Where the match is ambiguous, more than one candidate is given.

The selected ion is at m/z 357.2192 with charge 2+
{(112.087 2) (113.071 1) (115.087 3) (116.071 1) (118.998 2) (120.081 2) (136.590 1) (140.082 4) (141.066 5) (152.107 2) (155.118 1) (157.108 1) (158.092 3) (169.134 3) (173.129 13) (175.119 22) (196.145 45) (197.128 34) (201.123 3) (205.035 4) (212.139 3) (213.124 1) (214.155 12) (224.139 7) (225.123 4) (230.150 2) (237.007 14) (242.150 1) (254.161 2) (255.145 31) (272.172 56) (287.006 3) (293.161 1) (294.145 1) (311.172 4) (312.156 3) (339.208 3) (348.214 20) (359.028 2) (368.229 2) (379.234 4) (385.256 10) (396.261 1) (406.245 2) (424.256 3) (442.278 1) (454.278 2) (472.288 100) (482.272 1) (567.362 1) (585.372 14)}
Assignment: IAGSLPR, 90%
PTMs: none
Explained intensity: 64%
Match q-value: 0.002
Source protein: Nesprin-2 (Syne2, Q6ZWQ0)
Protein's organism: Mus musculus
Fragment assignments:
{(112.087 2)(immonium R-NH3) (113.071 1)(?) (115.087 3)(?) (116.071 1)(?) (118.998 2)(?) (120.081 2)(?) (136.590 1)(?) (140.082 4)(?) (141.066 5)(?) (152.107 2)(?) (155.118 1)(?) (157.108 1)(y1-H2O) (158.092 3)(y1-NH3) (169.134 3)(?) (173.129 13)(internal-SL-CO) (175.119 22)(y1) (196.145 45)(?) (197.128 34)(?) (201.123 3)(internal-SL) (205.035 4)(?) (212.139 3)(?) (213.124 1)(?) (214.155 12)(a3) (224.139 7)(b3-H2O) (225.123 4)(?) (230.150 2)(?) (237.007 14)(?) (242.150 1)(b3) (254.161 2)(y2-H2O) (255.145 31)(y2-NH3) (272.172 56)(y2) (287.006 3)(?) (293.161 1)(?) (294.145 1)(?) (311.172 4)(b4-H2O) (312.156 3)(?) (339.208 3)(?) (348.214 20)(parent-H2O^2) (359.028 2)(?) (368.229 2)(y3-NH3) (379.234 4)(?) (385.256 10)(y3) (396.261 1)(?) (406.245 2)(?) (424.256 3)(b5-H2O) (442.278 1)(?) (454.278 2)(y4-H2O) (472.288 100)(y4) (482.272 1)(?) (567.362 1)(?) (585.372 14)(?)}

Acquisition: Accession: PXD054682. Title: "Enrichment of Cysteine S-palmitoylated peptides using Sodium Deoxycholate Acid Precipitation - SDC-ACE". The study's record names Acyrthosiphon pisum and Mus musculus. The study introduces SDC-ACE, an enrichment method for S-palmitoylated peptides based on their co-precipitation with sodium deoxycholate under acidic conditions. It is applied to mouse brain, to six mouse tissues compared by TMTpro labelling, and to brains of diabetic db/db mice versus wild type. Experimental condition: material: tissue membrane protein fraction (pooled TMT mix of six tissues); tmt channels: kidney, heart, brain, liver, brown adipose tissue, white adipose tissue (2 replicates each), tissue mixture; extract: SDC-ACE enriched de-palmitoylated peptides; method: TMTpro labelling, high pH RP fractionation, Orbitrap Exploris 480, HCD; fraction: high pH fraction 05. Proteolysis: trypsin. Fragmentation: HCD.